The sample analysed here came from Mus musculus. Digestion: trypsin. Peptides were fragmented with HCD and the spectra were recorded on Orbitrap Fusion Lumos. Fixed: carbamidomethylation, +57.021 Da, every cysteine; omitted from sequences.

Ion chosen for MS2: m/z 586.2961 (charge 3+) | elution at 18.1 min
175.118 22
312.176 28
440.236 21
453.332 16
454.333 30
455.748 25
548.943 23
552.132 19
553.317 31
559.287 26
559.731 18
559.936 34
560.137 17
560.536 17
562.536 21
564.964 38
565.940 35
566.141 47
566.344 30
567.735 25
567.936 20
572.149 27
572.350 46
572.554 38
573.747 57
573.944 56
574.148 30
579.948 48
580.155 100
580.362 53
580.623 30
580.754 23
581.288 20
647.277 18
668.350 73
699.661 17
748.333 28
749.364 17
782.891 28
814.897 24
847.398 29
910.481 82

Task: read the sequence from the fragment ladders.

The 3+ precursor ion, m/z 586.2961, has neutral mass 1755.866 Da.

y ladder (C-terminus first), start = water + proton (19.018):
y1 175.118: +156.100 = R
y2 312.176: +137.058 = H
y3 440.236: +128.060 = Q
y4 553.317: +113.081 = L/I
y5 668.350: +115.033 = D
y ion 910.481: +242.131 = a gap that fits E + L/I, or K + N (order open)
Between the last y ion and the whole peptide (MH+): 846.39 = a stretch of undetermined residues

We read the b series from the N-terminus, starting from a proton (1.007):
b ion 647.277: +646.270 = a stretch of undetermined residues
b ion 748.333: +101.056 = T
b ion 847.398: +99.065 = V

These steps get as far as [646.270 Da]TV[242.131 Da]DLQHR, leaving the gaps open. Each L may be isoleucine.

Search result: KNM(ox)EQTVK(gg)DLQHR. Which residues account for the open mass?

The gap of 646.270 is KNM(ox)EQ, calculated 646.274.
The gap of 242.131 is K(gg), calculated 242.138.
The whole peptide comes to 1755.869 Da, against 1755.866 measured.

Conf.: high, 99%
Fragment ions: y1 at 175.118, y2 at 312.176, y3 at 440.236, y4 at 553.317, y5 at 668.350, y6 at 910.481, y6++ at 455.748, y12++ at 814.897, b5 at 647.277, b6 at 748.333, b7 at 847.398, y11-NH3++ at 749.364, b12-H2O++ at 782.891, p-CH4SO+++ at 564.964, p-NH3+++ at 580.623